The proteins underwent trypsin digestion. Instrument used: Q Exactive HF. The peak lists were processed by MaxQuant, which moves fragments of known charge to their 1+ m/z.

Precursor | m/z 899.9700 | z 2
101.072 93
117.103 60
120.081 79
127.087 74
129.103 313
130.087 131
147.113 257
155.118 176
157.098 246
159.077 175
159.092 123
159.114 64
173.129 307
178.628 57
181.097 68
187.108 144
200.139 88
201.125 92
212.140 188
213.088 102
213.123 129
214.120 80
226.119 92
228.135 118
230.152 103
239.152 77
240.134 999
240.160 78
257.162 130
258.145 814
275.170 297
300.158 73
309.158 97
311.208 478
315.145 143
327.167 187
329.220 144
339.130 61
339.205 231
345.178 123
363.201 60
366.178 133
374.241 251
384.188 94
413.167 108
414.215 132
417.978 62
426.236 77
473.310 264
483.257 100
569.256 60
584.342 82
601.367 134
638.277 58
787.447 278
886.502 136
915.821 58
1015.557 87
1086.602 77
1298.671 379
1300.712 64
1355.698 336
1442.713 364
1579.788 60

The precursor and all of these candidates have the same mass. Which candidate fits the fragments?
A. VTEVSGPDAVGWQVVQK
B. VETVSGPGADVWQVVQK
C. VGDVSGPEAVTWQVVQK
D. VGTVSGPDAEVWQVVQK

Best fit: D
b and y ions matched: 7 for A, 7 for B, 7 for C and 14 for D.

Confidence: 99%
Peak labels:
101.072  imm. Q
129.103  a2
130.087  y1-NH3
147.113  y1
157.098  b2
159.077  int. GT
159.092  imm. W
159.114  int. VS-CO
173.129  int. TV-CO
187.108  int. VS
200.139  int. QV-CO
201.125  int. TV
213.088  int. PD
228.135  int. QV
230.152  a3
240.134  b3-H2O
257.162  y2-H2O
258.145  b3
275.170  y2
300.158  int. AEV
315.145  int. WQ
339.205  b4-H2O
345.178  int. GTVS
374.241  y3
413.167  int. PDAE
414.215  int. VWQ
426.236  b5-H2O
473.310  y4
483.257  b6-H2O
584.342  y5-NH3
601.367  y5
787.447  y6
886.502  y7
1015.557  y8
1086.602  y9
1298.671  y11
1355.698  y12
1442.713  y13